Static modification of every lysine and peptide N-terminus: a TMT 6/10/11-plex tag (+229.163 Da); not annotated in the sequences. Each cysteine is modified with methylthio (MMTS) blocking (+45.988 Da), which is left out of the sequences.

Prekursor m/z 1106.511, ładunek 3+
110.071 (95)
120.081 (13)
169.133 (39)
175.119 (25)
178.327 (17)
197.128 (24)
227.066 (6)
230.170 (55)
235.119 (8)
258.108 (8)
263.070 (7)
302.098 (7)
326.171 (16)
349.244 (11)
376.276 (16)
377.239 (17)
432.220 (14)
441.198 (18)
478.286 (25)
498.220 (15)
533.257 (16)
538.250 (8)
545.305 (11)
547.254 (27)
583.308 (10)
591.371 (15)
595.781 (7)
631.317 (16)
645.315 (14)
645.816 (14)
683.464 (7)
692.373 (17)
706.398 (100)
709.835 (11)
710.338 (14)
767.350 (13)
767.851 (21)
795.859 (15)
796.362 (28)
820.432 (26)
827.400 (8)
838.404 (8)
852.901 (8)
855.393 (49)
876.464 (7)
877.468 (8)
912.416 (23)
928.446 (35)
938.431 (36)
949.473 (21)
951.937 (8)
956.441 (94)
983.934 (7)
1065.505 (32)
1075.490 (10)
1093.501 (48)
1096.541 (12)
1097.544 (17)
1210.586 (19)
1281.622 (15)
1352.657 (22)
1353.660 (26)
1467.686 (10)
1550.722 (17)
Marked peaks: y1 +R at 175.119, y3 +QE at 432.220, y4 +L at 545.305, y5 +F at 692.373, y6 +Q at 820.432, y7 +E at 949.473, y8 +F at 1096.541, y9 +N at 1210.586, y10 +A at 1281.622, y11 +A at 1352.657, y12 +D at 1467.686, b1 +F at 377.239, b2 +T at 478.286, b3 +L at 591.371, b4 +D at 706.398, b5 +C at 855.393, b6 +T at 956.441, b7 +H at 1093.501, b7++ at 547.254, b8++ +P at 595.781, b9++ +V at 645.315, b10++ +E at 709.835, b11++ +D at 767.350, b12++ +G at 795.859, y13-CH4SO at 1550.722, b6-H2O at 938.431, b7-H2O at 1075.490, b7-H2O++ at 538.250, a1 at 349.244, a5 at 827.400, a6 at 928.446, a7 at 1065.505, internal PV-CO at 169.133, internal PV at 197.128, internal HP at 235.119, internal EQ at 258.108, internal M(ox)D at 263.070, internal EDG at 302.098, internal PVE at 326.171, internal PVED at 441.198, internal PVEDG at 498.220, immonium H at 110.071, immonium F at 120.081, tag ion at 230.170, b9++ isotope at 645.816, b10++ isotope at 710.338, b11++ isotope at 767.851, b12++ isotope at 796.362, y11 isotope at 1353.660
Top candidate: FTLDCTHPVEDGIM(ox)DAANFEQFLQER
Probability correct: 0.99
Runners-up: none close
Modifications: oxidation on M14
Molecular formula: C141[13C]4H218N35[15N]O47S3
Calculated monoisotopic mass: 3316.5042 Da
Intensity explained: 87%
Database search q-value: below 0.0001
From protein: Large ribosomal subunit protein eL22 (Rpl22, P67984)
Protein positions: 21-46
Protein's organism: Mus musculus

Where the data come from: The sample is from Mus musculus. The study asks how the natural compound Corylin delays aging in mice, using proteome, phosphoproteome and lysine acetylome profiling of quadriceps, kidney and liver from male and female mice. Young, aged, and aged Corylin-treated mice are compared, with samples multiplexed by TMT 10-plex labeling alongside a pooled reference channel. These runs are the phosphoproteome part. The sample: strain: C57BL/6J; material: quadriceps muscle; extract: TiO2 phosphopeptide enrichment (acetyl-lysine flow-through); sex: male; mixed groups: young, aged, aged + Corylin, pooled reference. The peptides come from proteins digested with trypsin. Acquisition instrument: Orbitrap Fusion Lumos.